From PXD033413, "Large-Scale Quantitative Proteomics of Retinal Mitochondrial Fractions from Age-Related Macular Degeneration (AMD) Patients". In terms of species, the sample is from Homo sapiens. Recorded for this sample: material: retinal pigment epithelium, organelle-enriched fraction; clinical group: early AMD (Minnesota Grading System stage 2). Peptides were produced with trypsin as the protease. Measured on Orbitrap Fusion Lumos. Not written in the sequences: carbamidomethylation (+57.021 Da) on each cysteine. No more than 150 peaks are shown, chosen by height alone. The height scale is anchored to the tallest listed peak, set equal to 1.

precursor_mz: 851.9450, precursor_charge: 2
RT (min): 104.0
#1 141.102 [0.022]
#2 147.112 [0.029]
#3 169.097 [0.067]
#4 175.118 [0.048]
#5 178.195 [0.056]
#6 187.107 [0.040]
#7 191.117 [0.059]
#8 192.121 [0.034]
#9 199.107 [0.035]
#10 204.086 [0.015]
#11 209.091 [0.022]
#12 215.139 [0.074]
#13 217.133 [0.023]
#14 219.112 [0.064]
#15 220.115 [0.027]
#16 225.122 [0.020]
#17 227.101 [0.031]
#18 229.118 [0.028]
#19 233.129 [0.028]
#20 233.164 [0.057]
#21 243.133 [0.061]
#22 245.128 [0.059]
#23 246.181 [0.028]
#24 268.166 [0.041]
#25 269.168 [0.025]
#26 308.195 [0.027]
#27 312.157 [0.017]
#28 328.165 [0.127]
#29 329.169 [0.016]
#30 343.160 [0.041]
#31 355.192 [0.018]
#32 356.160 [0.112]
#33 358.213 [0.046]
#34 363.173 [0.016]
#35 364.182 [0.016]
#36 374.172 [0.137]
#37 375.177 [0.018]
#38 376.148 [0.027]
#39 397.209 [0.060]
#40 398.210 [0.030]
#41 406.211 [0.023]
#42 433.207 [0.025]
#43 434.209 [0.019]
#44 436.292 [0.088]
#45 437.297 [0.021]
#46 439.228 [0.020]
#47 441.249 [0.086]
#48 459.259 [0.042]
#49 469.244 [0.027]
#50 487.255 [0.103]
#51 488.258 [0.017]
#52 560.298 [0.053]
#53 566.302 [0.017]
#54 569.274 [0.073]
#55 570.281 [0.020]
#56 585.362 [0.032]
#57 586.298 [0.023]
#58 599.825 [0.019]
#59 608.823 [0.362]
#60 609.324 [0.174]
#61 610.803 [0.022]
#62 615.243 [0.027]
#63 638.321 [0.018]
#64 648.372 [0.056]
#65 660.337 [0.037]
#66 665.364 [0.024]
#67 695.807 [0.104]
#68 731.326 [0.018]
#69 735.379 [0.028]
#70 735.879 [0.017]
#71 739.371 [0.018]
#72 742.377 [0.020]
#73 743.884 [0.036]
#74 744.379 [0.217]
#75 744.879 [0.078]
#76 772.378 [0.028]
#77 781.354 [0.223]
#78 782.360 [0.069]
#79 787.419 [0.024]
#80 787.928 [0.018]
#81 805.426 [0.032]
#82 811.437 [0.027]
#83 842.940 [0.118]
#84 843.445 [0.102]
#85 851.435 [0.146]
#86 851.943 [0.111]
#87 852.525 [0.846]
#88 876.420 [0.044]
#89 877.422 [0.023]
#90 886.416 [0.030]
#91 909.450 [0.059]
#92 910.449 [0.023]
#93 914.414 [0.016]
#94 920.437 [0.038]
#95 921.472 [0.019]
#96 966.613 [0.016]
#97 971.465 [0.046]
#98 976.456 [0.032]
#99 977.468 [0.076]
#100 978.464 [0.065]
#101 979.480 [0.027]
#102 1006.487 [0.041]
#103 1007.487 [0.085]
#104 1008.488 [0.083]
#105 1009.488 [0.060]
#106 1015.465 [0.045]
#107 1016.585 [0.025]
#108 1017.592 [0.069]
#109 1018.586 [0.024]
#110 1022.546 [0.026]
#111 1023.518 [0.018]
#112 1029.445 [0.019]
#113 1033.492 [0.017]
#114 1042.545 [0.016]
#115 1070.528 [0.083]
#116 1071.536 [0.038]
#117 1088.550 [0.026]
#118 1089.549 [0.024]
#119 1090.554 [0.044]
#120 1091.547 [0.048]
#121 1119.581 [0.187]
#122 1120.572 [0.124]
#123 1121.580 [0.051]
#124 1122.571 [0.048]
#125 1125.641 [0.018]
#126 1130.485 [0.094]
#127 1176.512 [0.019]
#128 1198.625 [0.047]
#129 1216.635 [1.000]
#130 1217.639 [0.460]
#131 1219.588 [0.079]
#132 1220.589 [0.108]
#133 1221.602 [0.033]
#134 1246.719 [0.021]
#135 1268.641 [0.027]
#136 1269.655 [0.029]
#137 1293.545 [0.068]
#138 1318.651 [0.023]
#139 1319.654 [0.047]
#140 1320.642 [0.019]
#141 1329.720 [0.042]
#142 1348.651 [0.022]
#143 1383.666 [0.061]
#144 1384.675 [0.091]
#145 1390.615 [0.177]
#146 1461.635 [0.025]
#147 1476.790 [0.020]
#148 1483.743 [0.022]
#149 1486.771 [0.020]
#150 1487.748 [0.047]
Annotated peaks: 147.11 -> y(1) +K | 246.18 -> y(2) +V | 406.21 -> y(3) +C | 569.27 -> y(4) +Y | 781.35 -> y(6) +PD | 909.45 -> y(7) +K | 1119.58 -> y(9) +PL | 560.30 -> y(9)++ | 1216.64 -> y(10) +P | 608.82 -> y(10)++ | 1329.72 -> y(11) +L | 665.36 -> y(11)++ | 1476.79 -> y(12) +F | 787.42 -> y(13)++ +P | 227.10 -> b(2) +EP | 374.17 -> b(3) +F | 487.26 -> b(4) +L | 1198.63 -> y(10)-H2O | 599.83 -> y(10)-H2O++ | 209.09 -> b(2)-H2O | 356.16 -> b(3)-H2O | 469.24 -> b(4)-H2O | 566.30 -> b(5)-H2O | 199.11 -> a(2) | 459.26 -> a(4) | 842.94 -> p-H2O++ | 851.94 -> p++ | 217.13 -> PF-CO internal | 245.13 -> PF internal | 308.20 -> LPP internal | 358.21 -> PFL internal | 376.15 -> PDY internal | 436.29 -> PPLK internal | 648.37 -> PPLKPD internal | 375.18 -> b(3) isotope | 437.30 -> PPLK internal isotope | 488.26 -> b(4) isotope | 570.28 -> y(4) isotope | 609.32 -> y(10)++ isotope | 782.36 -> y(6) isotope | 787.93 -> y(13)++ isotope | 843.45 -> p-H2O++ isotope | 910.45 -> y(7) isotope | 1217.64 -> y(10) isotope
Suggested sequence: EPFLPPLKPDYCVK (confidence 99%)
PTMs: only the fixed ones | Calculated monoisotopic mass: 1701.8800 Da | Precursor error: -2.7 ppm | Explained intensity: 43% | Bond coverage: 11 of 13 | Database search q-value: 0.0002 | Species: Homo sapiens | Neutral mass: 1701.875 Da | Cleavage: one end was not made by the enzyme | Order not fixed by the main ion series: P6-L7, P9-D10